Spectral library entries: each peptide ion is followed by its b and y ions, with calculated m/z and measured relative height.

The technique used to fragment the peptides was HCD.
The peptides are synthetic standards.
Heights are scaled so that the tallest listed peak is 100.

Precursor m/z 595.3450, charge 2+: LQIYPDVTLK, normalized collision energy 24
147.113	4	y1
242.150	100	b2
336.700	2	y6^2
355.234	30	b3
361.245	2	y3
418.232	1	y7^2
460.313	2	y4
518.297	8	b4
538.803	10	y9^2
672.393	33	y6
730.377	3	b6
835.456	41	y7
948.540	68	y8

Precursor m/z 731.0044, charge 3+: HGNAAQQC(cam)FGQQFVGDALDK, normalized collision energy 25
147.113	7	y1
195.088	3	b2
226.106	6	b5^2
262.140	21	y2
290.135	18	b6^2
309.131	4	b3
354.165	24	b7^2
359.193	3	y7^2
375.224	12	y3
380.168	19	b4
432.727	2	y8^2
434.180	41	b8^2
446.261	20	y4
451.205	42	b5
496.756	6	y9^2
507.714	10	b9^2
536.225	11	b10^2
560.785	4	y10^2
561.288	13	y5
579.263	56	b6
589.296	2	y11^2
600.254	15	b11^2
618.309	100	y6
662.830	9	y12^2
664.283	54	b12^2
707.322	46	b7
717.378	71	y7
737.818	43	b13^2
742.846	6	y13^2
787.352	6	b14^2
806.875	5	y14^2
815.863	1	b15^2
864.446	86	y8
867.353	50	b8
870.904	2	y15^2
873.376	1	b16^2
908.895	2	b17^2
965.437	1	b18^2
992.505	38	y9
1014.421	31	b9
1071.443	17	b10
1120.563	9	y10
1177.585	40	y11
1199.501	20	b11
1324.653	17	y12
1327.560	8	b12
1474.628	1	b13
1484.684	6	y13

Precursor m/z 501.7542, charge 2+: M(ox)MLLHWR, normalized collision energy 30
175.119	70	y1
279.083	44	b2
306.174	6	y4^2
361.198	37	y2
362.716	22	y5^2
392.167	41	b3
428.237	6	y6^2
498.257	86	y3
611.341	100	y4
724.425	92	y5
855.466	30	y6

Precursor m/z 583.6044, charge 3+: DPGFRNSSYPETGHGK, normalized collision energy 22
204.134	1	y2
213.087	4	b2
250.135	1	y5^2
341.193	1	y3
363.182	100	y7^2
387.680	1	b7^2
398.215	2	y4
431.196	16	b8^2
444.714	11	y8^2
488.230	1	y9^2
512.728	45	b9^2
561.254	5	b10^2
625.775	5	b11^2
628.305	8	y6
666.818	4	y12^2
676.299	1	b12^2
725.358	91	y7
740.352	4	y13^2
768.863	18	y14^2
773.339	1	b14^2
774.353	1	b7
861.385	19	b8
888.421	7	y8
975.453	1	y9
1024.448	38	b9

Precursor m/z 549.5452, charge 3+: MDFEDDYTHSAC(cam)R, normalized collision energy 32
175.119	16	y1
247.075	84	b2
315.642	28	y5^2
335.150	14	y2
366.166	16	y6^2
394.143	10	b3
406.187	28	y3
447.698	30	y7^2
493.219	100	y4
505.211	35	y8^2
562.725	86	y9^2
627.246	76	y10^2
630.278	92	y5
638.213	1	b5
700.780	99	y11^2
731.325	78	y6
753.240	2	b6
758.294	86	y12^2
894.389	31	y7
1009.416	22	y8
1124.443	42	y9
1253.485	16	y10

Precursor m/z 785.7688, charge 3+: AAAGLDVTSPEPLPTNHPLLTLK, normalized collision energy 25
143.081	13	b2
147.113	4	y1
214.119	11	b3
260.197	4	y2
271.140	20	b4
361.245	6	y3
384.224	24	b5
474.329	2	y4
499.251	20	b6
567.338	25	y10^2
598.320	23	b7
623.880	2	y11^2
672.406	40	y12^2
684.465	8	y6
699.367	9	b8
736.927	3	y13^2
785.454	100	y14^2
821.524	2	y7
828.970	55	y15^2
879.493	83	y16^2
929.028	26	y17^2
935.567	2	y8
986.541	55	y18^2
1012.495	4	b11
1043.083	8	y19^2
1071.594	11	y20^2
1107.112	5	y21^2
1133.668	24	y10
1222.631	2	b13
1246.752	2	y11
1343.805	11	y12
1569.900	4	y14

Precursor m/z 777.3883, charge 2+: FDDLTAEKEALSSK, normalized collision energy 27
147.113	14	y1
234.145	25	y2
263.103	17	b2
321.177	39	y3
378.130	100	b3
434.261	13	y4
481.761	6	y9^2
491.214	12	b4
505.298	18	y5
532.285	17	y10^2
588.827	45	y11^2
592.261	13	b5
634.341	17	y6
646.341	79	y12^2
663.298	7	b6
703.854	26	y13^2
762.436	35	y7
792.341	8	b7
891.478	35	y8
920.436	3	b8
962.515	80	y9
1049.479	8	b9
1063.563	80	y10
1120.516	11	b10
1176.647	10	y11
1233.600	14	b11
1291.674	11	y12
1320.632	6	b12
1406.701	3	y13
1407.664	4	b13

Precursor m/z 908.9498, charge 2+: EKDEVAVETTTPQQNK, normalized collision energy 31
147.113	1	y1
258.145	9	b2
261.156	14	y2
373.172	14	b3
389.214	9	y3
502.214	16	b4
517.273	1	y4
573.293	10	y10^2
601.283	21	b5
602.291	2	b11^2
614.326	100	y5
672.320	18	b6
715.373	25	y6
771.388	26	b7
816.421	21	y7
844.429	10	y15^2
900.431	42	b8
917.469	45	y8
1001.479	6	b9
1046.511	85	y9
1102.526	5	b10
1145.580	51	y10
1203.574	14	b11
1216.617	89	y11
1315.685	20	y12
1444.728	7	y13
1556.744	2	b14
1559.755	13	y14

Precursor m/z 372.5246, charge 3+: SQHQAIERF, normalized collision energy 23
166.086	4	y1
177.082	1	b3^2
216.098	3	b2
226.119	1	y3^2
241.111	4	b4^2
276.630	8	b5^2
282.661	6	y4^2
318.179	1	y5^2
322.187	8	y2
333.172	1	b6^2
353.157	6	b3
382.208	1	y6^2
450.738	28	y7^2
451.230	100	y3
481.215	8	b4
514.767	5	y8^2
552.253	32	b5
564.314	39	y4
635.351	11	y5
665.337	1	b6
763.410	5	y6